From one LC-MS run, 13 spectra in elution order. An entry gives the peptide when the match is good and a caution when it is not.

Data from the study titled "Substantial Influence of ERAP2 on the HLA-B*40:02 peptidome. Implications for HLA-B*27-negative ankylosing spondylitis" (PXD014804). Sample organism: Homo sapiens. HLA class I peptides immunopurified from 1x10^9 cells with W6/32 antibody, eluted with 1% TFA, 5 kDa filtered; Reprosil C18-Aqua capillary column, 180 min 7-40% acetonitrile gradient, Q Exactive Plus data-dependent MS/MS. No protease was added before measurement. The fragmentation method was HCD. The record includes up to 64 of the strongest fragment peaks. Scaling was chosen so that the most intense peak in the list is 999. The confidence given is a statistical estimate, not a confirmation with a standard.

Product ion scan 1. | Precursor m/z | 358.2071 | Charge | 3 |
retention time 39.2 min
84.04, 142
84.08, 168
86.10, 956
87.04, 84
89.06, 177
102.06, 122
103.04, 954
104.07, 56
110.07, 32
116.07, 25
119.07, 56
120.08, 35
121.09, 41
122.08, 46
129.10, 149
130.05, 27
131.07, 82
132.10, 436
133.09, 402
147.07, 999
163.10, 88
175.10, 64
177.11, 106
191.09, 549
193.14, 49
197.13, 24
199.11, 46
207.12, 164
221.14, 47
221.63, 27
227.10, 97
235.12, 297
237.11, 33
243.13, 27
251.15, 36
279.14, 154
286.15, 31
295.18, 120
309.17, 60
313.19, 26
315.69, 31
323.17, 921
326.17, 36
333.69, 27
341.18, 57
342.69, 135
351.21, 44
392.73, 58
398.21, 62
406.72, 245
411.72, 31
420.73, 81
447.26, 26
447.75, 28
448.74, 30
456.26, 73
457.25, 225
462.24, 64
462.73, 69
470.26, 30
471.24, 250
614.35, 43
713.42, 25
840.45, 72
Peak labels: nothing assigned
Candidate: none found
Neutral mass: 1071.599 Da

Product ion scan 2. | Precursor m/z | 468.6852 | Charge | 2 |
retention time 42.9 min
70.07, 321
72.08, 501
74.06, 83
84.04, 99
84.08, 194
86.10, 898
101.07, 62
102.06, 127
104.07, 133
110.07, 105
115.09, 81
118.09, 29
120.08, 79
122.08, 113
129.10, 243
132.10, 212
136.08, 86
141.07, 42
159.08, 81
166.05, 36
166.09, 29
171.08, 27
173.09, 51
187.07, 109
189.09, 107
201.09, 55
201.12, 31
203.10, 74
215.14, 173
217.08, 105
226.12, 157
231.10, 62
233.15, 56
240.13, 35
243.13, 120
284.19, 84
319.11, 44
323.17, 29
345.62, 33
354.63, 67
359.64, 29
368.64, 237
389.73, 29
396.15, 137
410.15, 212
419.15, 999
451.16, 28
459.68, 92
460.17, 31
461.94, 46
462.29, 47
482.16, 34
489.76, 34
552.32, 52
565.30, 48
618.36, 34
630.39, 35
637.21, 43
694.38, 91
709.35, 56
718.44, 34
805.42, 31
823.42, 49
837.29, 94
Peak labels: nothing assigned
Candidate: no peptide assigned
Neutral mass: 935.356 Da

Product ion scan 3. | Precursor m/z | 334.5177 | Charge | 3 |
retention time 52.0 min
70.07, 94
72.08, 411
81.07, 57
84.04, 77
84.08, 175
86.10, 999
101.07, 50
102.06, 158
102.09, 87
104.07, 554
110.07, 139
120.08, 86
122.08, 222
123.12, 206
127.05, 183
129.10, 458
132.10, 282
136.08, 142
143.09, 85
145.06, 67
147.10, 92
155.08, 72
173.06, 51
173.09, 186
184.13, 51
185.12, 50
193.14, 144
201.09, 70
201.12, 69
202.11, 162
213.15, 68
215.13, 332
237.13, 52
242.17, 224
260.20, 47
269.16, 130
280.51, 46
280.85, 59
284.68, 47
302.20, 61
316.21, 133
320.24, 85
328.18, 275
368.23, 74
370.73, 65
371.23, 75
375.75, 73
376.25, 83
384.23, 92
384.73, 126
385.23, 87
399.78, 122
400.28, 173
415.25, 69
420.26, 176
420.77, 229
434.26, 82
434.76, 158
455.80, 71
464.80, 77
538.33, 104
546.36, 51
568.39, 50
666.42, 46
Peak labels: 72.08: imm. V; 84.08: imm. K-NH3; 86.10: imm. L/I; 110.07: imm. H; 132.10: y1; 136.08: imm. Y; 145.06: a2; 173.06: b2; 269.16: y2; 368.23: y3; 415.25: y7²⁺; 538.33: y5
Candidate: GDYKAVVHL (confidence 0.95)
PTMs: none
Molecular formula: C46H72N12O13
Error: -2.9 ppm
Matched intensity: 29%
Protein's organism: Homo sapiens
Neutral mass: 1000.531 Da

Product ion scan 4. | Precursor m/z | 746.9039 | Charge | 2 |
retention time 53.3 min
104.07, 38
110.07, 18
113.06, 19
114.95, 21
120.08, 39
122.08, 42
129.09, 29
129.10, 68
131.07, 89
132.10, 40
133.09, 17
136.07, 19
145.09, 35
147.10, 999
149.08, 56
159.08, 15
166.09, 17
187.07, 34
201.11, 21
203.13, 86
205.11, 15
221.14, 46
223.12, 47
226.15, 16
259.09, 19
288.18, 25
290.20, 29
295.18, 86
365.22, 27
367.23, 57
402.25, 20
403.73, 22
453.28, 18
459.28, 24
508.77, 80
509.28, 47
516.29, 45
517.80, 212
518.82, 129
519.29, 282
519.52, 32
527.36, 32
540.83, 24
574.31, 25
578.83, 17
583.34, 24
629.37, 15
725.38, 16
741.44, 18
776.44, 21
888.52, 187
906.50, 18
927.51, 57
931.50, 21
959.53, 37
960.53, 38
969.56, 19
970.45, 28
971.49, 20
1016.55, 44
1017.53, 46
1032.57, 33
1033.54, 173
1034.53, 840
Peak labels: nothing assigned
Candidate: no peptide assigned
Neutral mass: 1491.793 Da

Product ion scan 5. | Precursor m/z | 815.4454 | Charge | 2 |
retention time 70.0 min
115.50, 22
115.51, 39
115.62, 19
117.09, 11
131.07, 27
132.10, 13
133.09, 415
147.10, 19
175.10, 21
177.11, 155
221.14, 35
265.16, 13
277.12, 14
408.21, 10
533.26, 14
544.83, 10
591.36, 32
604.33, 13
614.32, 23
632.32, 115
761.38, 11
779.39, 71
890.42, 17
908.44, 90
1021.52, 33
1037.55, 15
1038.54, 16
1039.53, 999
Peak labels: nothing assigned
Candidate: no reliable match
Neutral mass: 1628.876 Da

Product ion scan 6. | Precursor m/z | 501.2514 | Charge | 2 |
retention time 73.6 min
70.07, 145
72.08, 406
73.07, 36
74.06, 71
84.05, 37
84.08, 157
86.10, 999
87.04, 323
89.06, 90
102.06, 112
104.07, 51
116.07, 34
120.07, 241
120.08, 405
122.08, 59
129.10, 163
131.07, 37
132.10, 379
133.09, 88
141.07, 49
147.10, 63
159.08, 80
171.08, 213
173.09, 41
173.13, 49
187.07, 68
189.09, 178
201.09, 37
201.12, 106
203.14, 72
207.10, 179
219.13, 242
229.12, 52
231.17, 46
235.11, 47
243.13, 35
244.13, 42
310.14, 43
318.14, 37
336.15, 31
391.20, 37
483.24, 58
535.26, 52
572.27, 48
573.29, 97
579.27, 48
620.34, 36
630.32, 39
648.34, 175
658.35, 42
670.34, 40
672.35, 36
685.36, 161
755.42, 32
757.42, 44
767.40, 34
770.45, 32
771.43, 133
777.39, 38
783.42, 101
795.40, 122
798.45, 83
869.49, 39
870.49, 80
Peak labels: 74.06: imm. T; 84.08: imm. K-NH3; 86.10: imm. L/I; 102.06: y1-H2O; 120.07: y1; 120.08: imm. F; 189.09: y2-H2O; 207.10: y2; 244.13: b2; 336.15: y3-H2O; 391.20: b3; 535.26: b5; 620.34: a6; 630.32: b6-H2O; 648.34: b6; 767.40: a7; 777.39: b7-H2O; 795.40: b7
Candidate: KDFGSIFST (confidence 0.95)
PTMs: none
Molecular formula: C46H68N10O15
Error: +1.7 ppm
Matched intensity: 41%
Protein's organism: Homo sapiens
Neutral mass: 1000.488 Da

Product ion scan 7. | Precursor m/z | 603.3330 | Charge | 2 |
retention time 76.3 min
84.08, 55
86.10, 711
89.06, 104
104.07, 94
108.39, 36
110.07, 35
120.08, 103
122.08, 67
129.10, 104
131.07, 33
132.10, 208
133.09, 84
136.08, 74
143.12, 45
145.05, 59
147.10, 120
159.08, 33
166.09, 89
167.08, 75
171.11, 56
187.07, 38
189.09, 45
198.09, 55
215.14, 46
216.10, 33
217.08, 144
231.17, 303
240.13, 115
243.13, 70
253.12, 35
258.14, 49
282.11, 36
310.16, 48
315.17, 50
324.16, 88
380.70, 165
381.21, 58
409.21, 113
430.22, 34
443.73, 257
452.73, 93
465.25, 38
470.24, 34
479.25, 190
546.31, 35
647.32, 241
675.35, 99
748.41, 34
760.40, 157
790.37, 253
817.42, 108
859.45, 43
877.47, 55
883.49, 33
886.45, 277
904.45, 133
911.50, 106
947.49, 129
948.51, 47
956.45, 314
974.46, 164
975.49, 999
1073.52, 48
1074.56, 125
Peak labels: 86.10: imm. L/I; 132.10: y1; 143.12: int(LG-CO); 159.08: int(SA); 171.11: int(LG); 198.09: int(GSA-H2O); 215.14: int(TI); 216.10: int(GSA); 231.17: y2; 240.13: int(LGS-H2O); 258.14: int(LGS); 315.17: int(GSAV); 324.16: b5²⁺; 380.70: b6²⁺; 409.21: b7²⁺; 443.73: b8-H2O²⁺; 452.73: b8²⁺; 470.24: b4-CH4SO; 479.25: b9-H2O²⁺; 647.32: b5; 760.40: b6; 817.42: b7; 886.45: b8-H2O; 904.45: b8; 911.50: b9-CH4SO; 947.49: a9; 975.49: b9; 1074.56: b10
Candidate: REM[Oxidation]TILGSAVL (confidence 0.95)
PTMs: oxidation on M3
Molecular formula: C51H92N14O17S
Error: +2.4 ppm
Matched intensity: 64%
Protein's organism: Homo sapiens
Neutral mass: 1204.651 Da

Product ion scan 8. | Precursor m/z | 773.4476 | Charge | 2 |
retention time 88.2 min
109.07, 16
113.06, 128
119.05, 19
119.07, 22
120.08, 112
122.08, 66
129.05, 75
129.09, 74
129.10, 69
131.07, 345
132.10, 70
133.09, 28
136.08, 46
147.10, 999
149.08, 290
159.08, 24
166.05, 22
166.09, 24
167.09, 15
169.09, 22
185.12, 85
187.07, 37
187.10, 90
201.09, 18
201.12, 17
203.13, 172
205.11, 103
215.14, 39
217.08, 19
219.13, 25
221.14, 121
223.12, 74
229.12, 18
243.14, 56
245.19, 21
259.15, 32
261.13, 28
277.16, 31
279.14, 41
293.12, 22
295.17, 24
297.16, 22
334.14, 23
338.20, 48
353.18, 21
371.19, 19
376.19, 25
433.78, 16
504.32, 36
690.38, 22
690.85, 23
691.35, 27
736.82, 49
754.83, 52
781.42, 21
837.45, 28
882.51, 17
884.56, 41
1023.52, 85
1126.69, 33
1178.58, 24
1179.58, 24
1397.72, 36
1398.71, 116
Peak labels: nothing assigned
Candidate: no reliable match
Neutral mass: 1544.881 Da

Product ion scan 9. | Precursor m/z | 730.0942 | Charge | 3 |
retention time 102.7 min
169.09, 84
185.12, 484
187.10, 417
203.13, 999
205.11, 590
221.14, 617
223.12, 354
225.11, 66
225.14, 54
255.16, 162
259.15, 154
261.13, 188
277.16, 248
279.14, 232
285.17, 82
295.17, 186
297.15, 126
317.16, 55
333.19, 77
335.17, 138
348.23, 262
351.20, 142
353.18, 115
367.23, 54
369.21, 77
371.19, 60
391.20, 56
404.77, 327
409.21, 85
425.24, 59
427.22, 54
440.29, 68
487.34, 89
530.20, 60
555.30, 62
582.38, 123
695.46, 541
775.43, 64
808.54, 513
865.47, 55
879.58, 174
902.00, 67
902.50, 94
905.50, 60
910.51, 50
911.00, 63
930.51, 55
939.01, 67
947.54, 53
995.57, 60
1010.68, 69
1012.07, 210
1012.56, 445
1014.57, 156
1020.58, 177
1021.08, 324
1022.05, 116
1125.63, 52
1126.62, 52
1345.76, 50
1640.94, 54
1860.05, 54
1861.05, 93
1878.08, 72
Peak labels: nothing assigned
Candidate: no peptide assigned
Neutral mass: 2187.261 Da

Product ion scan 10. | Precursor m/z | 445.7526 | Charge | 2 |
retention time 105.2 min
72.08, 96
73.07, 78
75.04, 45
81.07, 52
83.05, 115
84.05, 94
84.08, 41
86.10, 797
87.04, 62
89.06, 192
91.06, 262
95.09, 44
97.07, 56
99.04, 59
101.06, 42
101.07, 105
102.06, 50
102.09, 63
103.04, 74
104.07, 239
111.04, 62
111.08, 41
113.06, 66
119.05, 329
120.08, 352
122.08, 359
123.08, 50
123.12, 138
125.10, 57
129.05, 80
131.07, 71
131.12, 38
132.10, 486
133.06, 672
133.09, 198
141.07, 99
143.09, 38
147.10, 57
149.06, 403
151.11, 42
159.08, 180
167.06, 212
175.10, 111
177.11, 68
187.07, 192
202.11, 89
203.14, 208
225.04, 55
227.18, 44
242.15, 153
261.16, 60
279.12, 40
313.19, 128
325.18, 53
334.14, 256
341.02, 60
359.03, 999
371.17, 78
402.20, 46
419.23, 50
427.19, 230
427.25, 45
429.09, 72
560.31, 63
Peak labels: 84.05: imm. E-H2O; 86.10: imm. L/I; 101.07: imm. Q; 102.06: imm. E; 120.08: imm. F; 132.10: y1; 159.08: a2; 187.07: b2; 203.14: y2; 313.19: y3-H2O; 334.14: b3; 560.31: b5
Candidate: GEFLLQAL (confidence 0.75) / none of these (confidence 0.25)
Neutral mass: 889.491 Da

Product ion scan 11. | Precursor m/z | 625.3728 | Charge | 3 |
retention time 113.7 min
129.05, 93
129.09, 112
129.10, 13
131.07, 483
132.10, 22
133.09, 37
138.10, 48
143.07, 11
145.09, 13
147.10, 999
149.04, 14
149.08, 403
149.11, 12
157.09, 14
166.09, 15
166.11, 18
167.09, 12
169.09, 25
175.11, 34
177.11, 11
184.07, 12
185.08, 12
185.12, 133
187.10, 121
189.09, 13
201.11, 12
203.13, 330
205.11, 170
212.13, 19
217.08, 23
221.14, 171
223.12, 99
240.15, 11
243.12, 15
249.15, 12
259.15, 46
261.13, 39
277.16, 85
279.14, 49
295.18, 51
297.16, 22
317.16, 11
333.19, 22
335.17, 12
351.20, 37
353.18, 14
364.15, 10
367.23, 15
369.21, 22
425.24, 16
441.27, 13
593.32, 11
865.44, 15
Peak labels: nothing assigned
Candidate: no reliable match
Neutral mass: 1873.097 Da

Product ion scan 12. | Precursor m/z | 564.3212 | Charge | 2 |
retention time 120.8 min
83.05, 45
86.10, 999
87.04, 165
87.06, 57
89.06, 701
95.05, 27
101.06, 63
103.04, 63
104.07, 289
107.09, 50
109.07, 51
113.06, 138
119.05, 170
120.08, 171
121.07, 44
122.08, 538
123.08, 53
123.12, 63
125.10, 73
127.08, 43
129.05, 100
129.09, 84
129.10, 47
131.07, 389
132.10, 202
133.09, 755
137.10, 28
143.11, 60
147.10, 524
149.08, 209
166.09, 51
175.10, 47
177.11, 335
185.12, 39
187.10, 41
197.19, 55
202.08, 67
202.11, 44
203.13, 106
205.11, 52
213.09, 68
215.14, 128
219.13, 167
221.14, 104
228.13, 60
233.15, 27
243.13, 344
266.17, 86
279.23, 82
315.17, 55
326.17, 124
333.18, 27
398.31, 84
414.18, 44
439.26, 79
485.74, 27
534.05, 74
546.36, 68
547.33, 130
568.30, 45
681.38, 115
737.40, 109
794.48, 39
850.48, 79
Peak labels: nothing assigned
Candidate: not identified
Neutral mass: 1126.628 Da

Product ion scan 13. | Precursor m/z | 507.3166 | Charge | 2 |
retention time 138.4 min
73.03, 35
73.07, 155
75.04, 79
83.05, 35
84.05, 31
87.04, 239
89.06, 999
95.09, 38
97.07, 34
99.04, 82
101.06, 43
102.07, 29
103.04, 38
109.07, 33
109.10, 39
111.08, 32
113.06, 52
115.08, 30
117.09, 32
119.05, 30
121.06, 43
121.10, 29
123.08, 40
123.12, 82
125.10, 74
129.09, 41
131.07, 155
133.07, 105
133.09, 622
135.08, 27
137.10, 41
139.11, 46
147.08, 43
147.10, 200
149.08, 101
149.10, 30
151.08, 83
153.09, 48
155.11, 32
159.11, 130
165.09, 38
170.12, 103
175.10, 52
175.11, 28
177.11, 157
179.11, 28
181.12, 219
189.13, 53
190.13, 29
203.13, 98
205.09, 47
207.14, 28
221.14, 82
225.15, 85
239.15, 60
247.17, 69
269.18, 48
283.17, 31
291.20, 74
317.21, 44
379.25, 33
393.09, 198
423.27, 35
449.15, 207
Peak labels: nothing assigned
Candidate: no confident match
Neutral mass: 1012.619 Da